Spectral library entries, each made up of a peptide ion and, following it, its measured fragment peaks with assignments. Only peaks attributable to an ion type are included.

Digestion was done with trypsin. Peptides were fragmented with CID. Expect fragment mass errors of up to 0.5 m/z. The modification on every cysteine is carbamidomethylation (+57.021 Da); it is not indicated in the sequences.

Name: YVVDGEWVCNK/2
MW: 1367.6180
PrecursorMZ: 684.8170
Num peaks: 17
235.1 64 a2
263.0 65 b2
362.1 26 b3
421.0 79 y3
520.1 50 y4
553.8 97 y9++
663.0 35 b6
706.1 64 y5
707.0 33 y5 isotope
849.2 35 b7
892.1 40 y7
893.1 25 y7 isotope
948.2 45 b8
949.1 25 b8 isotope
1007.2 56 y8
1106.1 100 y9
1107.2 83 y9 isotope
Certainty: 99%

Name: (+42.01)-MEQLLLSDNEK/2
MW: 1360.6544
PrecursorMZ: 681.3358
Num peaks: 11
390.0 36 y3
505.1 52 y4
544.0 39 b4
592.0 100 y5
593.1 41 y5 isotope
657.1 56 b5
672.4 63 precursor-H2O++
705.1 47 y6
706.1 26 y6 isotope
770.1 68 b6
771.1 38 b6 isotope
Certainty: 99%